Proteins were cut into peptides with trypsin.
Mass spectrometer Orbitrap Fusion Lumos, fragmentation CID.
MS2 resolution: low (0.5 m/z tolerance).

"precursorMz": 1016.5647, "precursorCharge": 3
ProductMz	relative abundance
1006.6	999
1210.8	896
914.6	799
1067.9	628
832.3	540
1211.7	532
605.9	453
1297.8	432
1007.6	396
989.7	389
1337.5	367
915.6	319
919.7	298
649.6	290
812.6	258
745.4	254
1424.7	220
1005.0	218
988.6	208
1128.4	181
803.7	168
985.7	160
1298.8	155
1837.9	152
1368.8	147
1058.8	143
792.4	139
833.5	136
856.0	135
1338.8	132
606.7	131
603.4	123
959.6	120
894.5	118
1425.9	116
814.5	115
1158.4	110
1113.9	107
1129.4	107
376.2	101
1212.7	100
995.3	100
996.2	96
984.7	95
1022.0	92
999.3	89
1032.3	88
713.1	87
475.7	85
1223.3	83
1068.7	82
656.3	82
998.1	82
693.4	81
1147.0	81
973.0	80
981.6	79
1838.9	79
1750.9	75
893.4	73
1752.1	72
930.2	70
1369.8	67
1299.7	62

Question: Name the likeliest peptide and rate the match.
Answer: (tmt)-SFTQVTLPSFSPSAASPQAPTLQVK(tmt) [0.99]

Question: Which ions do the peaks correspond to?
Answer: [(376.2, "y1 +K(tmt)"), (603.4, "y3 +QV"), (914.6, "y6 +PTL"), (985.7, "y7 +A"), (1210.8, "y9 +PQ"), (605.9, "y9 2+"), (1297.8, "y10 +S"), (649.6, "y10 2+"), (1368.8, "y11 +A"), (812.6, "y14 2+ +PSA"), (856.0, "y15 2+ +S"), (973.0, "y17 2+ +SF"), (1022.0, "y18 2+ +P"), (693.4, "b4"), (792.4, "b5 +V"), (893.4, "b6 +T"), (1006.6, "b7 +L"), (1337.5, "b10 +PSF"), (1424.7, "b11 +S"), (713.1, "b11 2+"), (1750.9, "b15"), (1837.9, "b16 +S"), (919.7, "b16 2+"), (1032.3, "b18 2+ +PQ"), (1067.9, "b19 2+ +A"), (1223.3, "b22 2+ +PTL"), (988.6, "b7-H2O"), (1058.8, "b19-H2O 2+"), (915.6, "y6 isotope"), (1007.6, "b7 isotope"), (1211.7, "y9 isotope"), (1298.8, "y10 isotope"), (1369.8, "y11 isotope"), (1752.1, "b15 isotope"), (1838.9, "b16 isotope")]

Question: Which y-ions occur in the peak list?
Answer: y1, y3, y6, y7, y9, y10, y11, y14, y15, y17 and y18.

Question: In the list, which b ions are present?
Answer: b4, b5, b6, b7, b10, b11, b15, b16, b18, b19 and b22.

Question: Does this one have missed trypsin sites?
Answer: Count: 0.